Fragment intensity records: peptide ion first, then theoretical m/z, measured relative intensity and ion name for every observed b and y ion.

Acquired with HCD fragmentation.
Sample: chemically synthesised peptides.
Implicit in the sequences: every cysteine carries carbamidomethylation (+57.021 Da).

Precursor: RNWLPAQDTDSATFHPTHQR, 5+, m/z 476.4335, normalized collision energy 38
<pre>
- mass=175.119, height=23 y1
- mass=229.119, height=4 b3++
- mass=271.146, height=20 y4++
- mass=271.151, height=20 b2
- mass=285.661, height=2 b4++
- mass=303.178, height=6 y2
- mass=319.672, height=3 y5++
- mass=388.202, height=8 y6++
- mass=440.236, height=8 y3
- mass=457.231, height=49 b3
- mass=461.736, height=1 y7++
- mass=512.260, height=3 y8++
- mass=541.284, height=13 y4
- mass=547.778, height=4 y9++
- mass=570.315, height=36 b4
- mass=591.294, height=4 y10++
- mass=638.337, height=100 y5
- mass=648.808, height=1 y11++
- mass=738.405, height=5 b6
- mass=775.396, height=16 y6
- mass=922.464, height=7 y7
- mass=1023.512, height=5 y8
- mass=1094.549, height=1 y9
- mass=1181.581, height=3 y10
</pre>

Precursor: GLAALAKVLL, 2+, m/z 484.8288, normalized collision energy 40
<pre>
- mass=132.102, height=23 y1
- mass=171.113, height=100 b2
- mass=242.150, height=71 b3
- mass=245.186, height=12 y2
- mass=313.187, height=25 b4
- mass=328.739, height=3 y6++
- mass=344.254, height=3 y3
- mass=426.271, height=7 b5
- mass=472.349, height=14 y4
- mass=497.308, height=8 b6
- mass=543.386, height=18 y5
- mass=625.403, height=3 b7
- mass=656.471, height=6 y6
- mass=724.472, height=14 b8
- mass=727.508, height=3 y7
- mass=798.545, height=2 y8
</pre>

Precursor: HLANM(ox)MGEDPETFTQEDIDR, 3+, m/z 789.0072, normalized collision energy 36
<pre>
- mass=175.119, height=85 y1
- mass=251.150, height=49 b2
- mass=290.146, height=14 y2
- mass=292.136, height=18 b5++
- mass=322.187, height=17 b3
- mass=403.230, height=54 y3
- mass=436.230, height=37 b4
- mass=512.241, height=4 y8++
- mass=518.257, height=43 y4
- mass=583.266, height=32 b5
- mass=647.299, height=48 y5
- mass=675.812, height=4 y11++
- mass=714.306, height=29 b6
- mass=771.328, height=17 b7
- mass=775.358, height=49 y6
- mass=876.406, height=100 y7
- mass=900.370, height=20 b8
- mass=1015.397, height=88 b9
- mass=1023.474, height=61 y8
- mass=1124.522, height=54 y9
- mass=1241.493, height=5 b11
- mass=1253.564, height=19 y10
- mass=1350.617, height=20 y11
</pre>

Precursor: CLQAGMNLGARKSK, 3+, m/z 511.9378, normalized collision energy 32
<pre>
- mass=147.113, height=25 y1
- mass=234.145, height=11 y2
- mass=274.122, height=38 b2
- mass=362.240, height=3 y3
- mass=380.245, height=2 y7++
- mass=402.181, height=18 b3
- mass=437.267, height=8 y8++
- mass=473.218, height=4 b4
- mass=502.787, height=17 y9++
- mass=530.239, height=4 b5
- mass=531.298, height=54 y10++
- mass=566.816, height=100 y11++
- mass=589.378, height=4 y5
- mass=630.846, height=86 y12++
- mass=646.399, height=38 y6
- mass=687.388, height=15 y13++
- mass=694.350, height=5 b13++
- mass=873.526, height=16 y8
- mass=1004.567, height=5 y9
- mass=1061.588, height=10 y10
- mass=1132.625, height=5 y11
</pre>